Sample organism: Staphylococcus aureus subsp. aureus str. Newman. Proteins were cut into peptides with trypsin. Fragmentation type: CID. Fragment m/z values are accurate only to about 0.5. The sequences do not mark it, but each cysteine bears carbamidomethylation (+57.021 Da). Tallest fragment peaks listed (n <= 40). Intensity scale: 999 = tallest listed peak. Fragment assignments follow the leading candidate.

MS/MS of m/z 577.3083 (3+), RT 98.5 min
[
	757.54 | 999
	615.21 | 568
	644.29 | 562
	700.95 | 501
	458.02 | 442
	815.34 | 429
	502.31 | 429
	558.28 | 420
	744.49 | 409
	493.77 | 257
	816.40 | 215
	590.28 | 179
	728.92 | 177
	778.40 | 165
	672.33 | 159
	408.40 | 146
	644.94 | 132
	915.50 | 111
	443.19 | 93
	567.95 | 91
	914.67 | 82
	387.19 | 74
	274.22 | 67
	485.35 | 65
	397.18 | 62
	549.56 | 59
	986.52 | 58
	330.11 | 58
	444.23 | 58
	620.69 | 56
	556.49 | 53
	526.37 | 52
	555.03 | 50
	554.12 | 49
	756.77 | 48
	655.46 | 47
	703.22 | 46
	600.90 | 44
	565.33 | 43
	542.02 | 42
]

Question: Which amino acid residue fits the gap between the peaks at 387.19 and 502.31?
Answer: The separation is 115.12, consistent with aspartate (D) at residue mass 115.03.

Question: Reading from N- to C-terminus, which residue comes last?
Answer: R = arginine.

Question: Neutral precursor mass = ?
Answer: The calculation (m/z − 1.00728) × 3 returns 1728.903 Da.

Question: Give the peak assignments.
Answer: 274.22 is y2 +VR, 387.19 is y3 +L, 502.31 is y4 +D, 815.34 is y7 +AEL, 408.40 is y7 2+, 914.67 is y8 +V, 458.02 is y8 2+, 644.29 is y11 2+ +FPE, 443.19 is b4, 590.28 is b5 +F, 915.50 is b8 +PEV, 986.52 is b9 +A, 493.77 is b9 2+, 558.28 is b10 2+ +E, 672.33 is b12 2+ +LD, 728.92 is b13 2+ +L, 778.40 is b14 2+ +V, 615.21 is b11 2+ or y5, 744.49 is y6 or y13 2+

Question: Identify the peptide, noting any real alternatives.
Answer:
1) NKAEFPEVAELDLVR - 0.99